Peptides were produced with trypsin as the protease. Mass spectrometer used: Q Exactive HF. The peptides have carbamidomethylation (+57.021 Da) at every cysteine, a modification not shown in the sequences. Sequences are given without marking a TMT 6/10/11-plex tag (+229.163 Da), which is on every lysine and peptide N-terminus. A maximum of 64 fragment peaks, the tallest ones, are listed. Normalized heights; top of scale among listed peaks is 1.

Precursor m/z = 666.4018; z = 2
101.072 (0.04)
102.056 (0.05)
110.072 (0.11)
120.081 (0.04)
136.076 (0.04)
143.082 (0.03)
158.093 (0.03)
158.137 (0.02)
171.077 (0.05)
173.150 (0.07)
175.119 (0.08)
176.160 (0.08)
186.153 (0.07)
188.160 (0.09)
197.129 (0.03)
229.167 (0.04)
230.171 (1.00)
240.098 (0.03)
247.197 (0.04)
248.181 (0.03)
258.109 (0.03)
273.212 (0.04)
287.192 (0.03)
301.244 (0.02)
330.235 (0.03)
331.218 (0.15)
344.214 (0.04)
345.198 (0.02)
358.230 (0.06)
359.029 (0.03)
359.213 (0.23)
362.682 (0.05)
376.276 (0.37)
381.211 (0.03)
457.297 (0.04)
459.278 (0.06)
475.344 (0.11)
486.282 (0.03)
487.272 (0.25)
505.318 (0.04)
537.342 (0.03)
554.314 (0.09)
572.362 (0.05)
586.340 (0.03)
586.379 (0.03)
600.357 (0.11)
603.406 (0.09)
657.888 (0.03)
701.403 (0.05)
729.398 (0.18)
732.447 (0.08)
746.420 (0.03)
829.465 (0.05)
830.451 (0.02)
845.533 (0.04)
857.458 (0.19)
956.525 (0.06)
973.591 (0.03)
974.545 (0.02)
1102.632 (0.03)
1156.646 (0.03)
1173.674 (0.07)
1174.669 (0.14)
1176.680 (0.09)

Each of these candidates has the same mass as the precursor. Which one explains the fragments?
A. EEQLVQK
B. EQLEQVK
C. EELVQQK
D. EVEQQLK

The answer is B, EQLEQVK.

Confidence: 0.99
Labelled peaks: 101.072 Imm-Q, 102.056 Imm-E, 230.171 intact tag, 331.218 a1, 359.213 b1, 376.276 y1, 459.278 a2, 475.344 y2, 487.272 b2, 572.362 a3, 586.379 y3-NH3, 600.357 b3, 603.406 y3, 657.888 precursor-NH3(2+), 701.403 a4, 729.398 b4, 732.447 y4, 829.465 a5, 845.533 y5, 857.458 b5, 956.525 b6, 973.591 y6